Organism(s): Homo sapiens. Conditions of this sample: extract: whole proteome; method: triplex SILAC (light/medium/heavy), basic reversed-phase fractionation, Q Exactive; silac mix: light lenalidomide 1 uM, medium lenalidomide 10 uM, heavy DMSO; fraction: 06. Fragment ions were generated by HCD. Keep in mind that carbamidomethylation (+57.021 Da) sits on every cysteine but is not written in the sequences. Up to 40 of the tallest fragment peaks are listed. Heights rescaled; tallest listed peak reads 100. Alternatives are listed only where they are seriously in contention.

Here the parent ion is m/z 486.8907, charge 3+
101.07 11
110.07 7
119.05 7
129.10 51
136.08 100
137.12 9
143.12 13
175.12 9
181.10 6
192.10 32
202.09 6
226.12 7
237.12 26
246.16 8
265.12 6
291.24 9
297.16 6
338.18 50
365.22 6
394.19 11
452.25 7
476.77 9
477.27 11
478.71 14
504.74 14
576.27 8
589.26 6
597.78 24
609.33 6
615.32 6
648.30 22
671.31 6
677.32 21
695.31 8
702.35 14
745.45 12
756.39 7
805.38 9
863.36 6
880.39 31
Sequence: YTGEKGQNQDYR
Probability: 0.99
Chemical formula: C61H91N19O23 | Calculated monoisotopic mass: 1457.6535 Da | Precursor error: -2.2 ppm | Explained intensity: 51% | Bonds covered: 7 of 11 | From protein: Nucleolin (NCL, P19338) | Position in protein: 463-474 | Measured neutral mass: 1457.650 Da | Residues whose order the peaks leave open: G3-E4, G6-Q7, N8-D10
Fragment matches:
- y(1), 175.12
- y(2), 338.18
- y(5), 695.31
- y(7), 880.39
- y(8)²⁺, 504.74
- y(10)²⁺, 597.78
- y(11)²⁺, 648.30
- b(2), 265.12
- y(7)-NH3, 863.36
- y(10)-NH3²⁺, 589.26
- a(2), 237.12
- imm. Q, 101.07
- imm. Y, 136.08